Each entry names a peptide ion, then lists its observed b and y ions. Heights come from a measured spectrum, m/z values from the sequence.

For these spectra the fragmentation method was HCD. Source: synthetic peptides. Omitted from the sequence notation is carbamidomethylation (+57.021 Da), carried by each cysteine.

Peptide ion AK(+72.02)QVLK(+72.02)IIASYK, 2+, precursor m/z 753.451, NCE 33
pk 147.113 28 "y1"
pk 272.160 100 "b2"
pk 310.176 16 "y2"
pk 397.208 33 "y3"
pk 400.219 55 "b3"
pk 468.245 47 "y4"
pk 499.287 16 "b4"
pk 581.329 38 "y5"
pk 612.372 8 "b5"
pk 694.413 29 "y6"
pk 812.488 11 "b6"
pk 894.529 40 "y7"
pk 925.572 3 "b7"
pk 1007.614 57 "y8"
pk 1106.682 49 "y9"
pk 1234.741 50 "y10"

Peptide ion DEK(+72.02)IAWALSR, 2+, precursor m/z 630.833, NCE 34
pk 175.119 8 "y1"
pk 245.077 7 "b2"
pk 262.151 7 "y2"
pk 375.235 6 "y3"
pk 445.193 55 "b3"
pk 446.272 19 "y4"
pk 508.798 1 "y8 2+"
pk 558.277 3 "b4"
pk 629.314 2 "b5"
pk 632.352 34 "y5"
pk 703.389 100 "y6"
pk 815.393 1 "b6"
pk 816.473 63 "y7"
pk 886.430 1 "b7"
pk 1016.589 18 "y8"

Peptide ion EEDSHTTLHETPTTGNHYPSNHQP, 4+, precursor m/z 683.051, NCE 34
pk 116.071 35 "y1"
pk 244.129 11 "y2"
pk 259.092 18 "b2"
pk 340.162 10 "y6 2+"
pk 374.119 3 "b3"
pk 381.188 12 "y3"
pk 421.693 3 "y7 2+"
pk 490.223 4 "y8 2+"
pk 495.231 3 "y4"
pk 525.728 31 "b9 2+"
pk 527.234 4 "b14 3+"
pk 546.241 12 "b15 3+"
pk 582.263 20 "y5"
pk 590.249 37 "b10 2+"
pk 598.210 15 "b5"
pk 606.271 3 "y16 3+"
pk 626.279 3 "y11 2+"
pk 629.942 9 "b17 3+"
pk 640.773 39 "b11 2+"
pk 676.803 4 "y12 2+"
pk 679.316 100 "y6"
pk 684.296 3 "b18 3+"
pk 689.299 4 "b12 2+"
pk 699.258 11 "b6"
pk 725.329 15 "y13 2+"
pk 739.823 7 "b13 2+"
pk 775.853 5 "y14 2+"
pk 783.672 7 "b21 3+"
pk 786.028 5 "y21 3+"
pk 800.306 14 "b7"
pk 818.858 10 "b15 2+"
pk 824.371 5 "y22 3+"
pk 829.358 5 "b22 3+"
pk 840.374 4 "y15 2+"
pk 842.379 19 "y7"
pk 867.385 54 "y23 3+"
pk 875.879 52 "b16 2+"
pk 913.390 42 "b8"
pk 944.409 14 "b17 2+"
pk 979.438 5 "y8"
pk 1025.940 10 "b18 2+"
pk 1050.449 12 "b9"
pk 1093.481 5 "y9"
pk 1150.502 4 "y10"
pk 1175.004 9 "b21 2+"
pk 1178.539 10 "y21 2+"
pk 1179.491 13 "b10"
pk 1280.539 21 "b11"
pk 1307.563 5 "b23 2+"
pk 1750.751 7 "b16"

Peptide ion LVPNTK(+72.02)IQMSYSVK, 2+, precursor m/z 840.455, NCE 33
pk 147.113 53 "y1"
pk 213.160 62 "b2"
pk 246.181 17 "y2"
pk 333.213 26 "y3"
pk 496.277 11 "y4"
pk 583.309 31 "y5"
pk 714.349 38 "y6"
pk 734.379 100 "y12 2+"
pk 842.408 79 "y7"
pk 955.492 74 "y8"
pk 1155.608 42 "y9"
pk 1256.656 58 "y10"
pk 1370.698 28 "y11"
pk 1467.751 48 "y12"